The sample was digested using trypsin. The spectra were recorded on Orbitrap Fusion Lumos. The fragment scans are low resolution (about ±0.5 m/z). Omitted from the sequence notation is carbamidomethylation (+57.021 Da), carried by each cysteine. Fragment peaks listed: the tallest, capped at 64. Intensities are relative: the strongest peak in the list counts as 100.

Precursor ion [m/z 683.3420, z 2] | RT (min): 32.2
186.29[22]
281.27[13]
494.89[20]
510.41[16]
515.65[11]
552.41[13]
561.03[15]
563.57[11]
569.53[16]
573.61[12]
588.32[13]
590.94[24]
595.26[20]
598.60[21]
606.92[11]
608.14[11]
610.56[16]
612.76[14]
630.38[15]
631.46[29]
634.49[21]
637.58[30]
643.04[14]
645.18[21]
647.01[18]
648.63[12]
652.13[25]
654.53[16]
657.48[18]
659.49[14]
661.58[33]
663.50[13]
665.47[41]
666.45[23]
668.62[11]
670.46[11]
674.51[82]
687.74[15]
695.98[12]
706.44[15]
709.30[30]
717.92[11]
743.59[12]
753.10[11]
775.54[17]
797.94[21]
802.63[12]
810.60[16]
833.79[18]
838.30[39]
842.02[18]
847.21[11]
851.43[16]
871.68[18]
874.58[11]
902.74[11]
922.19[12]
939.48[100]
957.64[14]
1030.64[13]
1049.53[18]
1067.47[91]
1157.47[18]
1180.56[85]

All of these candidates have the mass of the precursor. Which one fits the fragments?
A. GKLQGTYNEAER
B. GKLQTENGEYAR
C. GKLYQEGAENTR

B fits best. How many b and y ions does each candidate match? 6 for A, 12 for B and 7 for C.

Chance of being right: 0.99
Annotation: 281.27 = b3-H2O; 590.94 = y10++; 595.26 = y5; 657.48 = b6; 674.51 = prec-H2O++; 709.30 = y6; 838.30 = y7; 939.48 = y8; 1067.47 = y9; 1180.56 = y10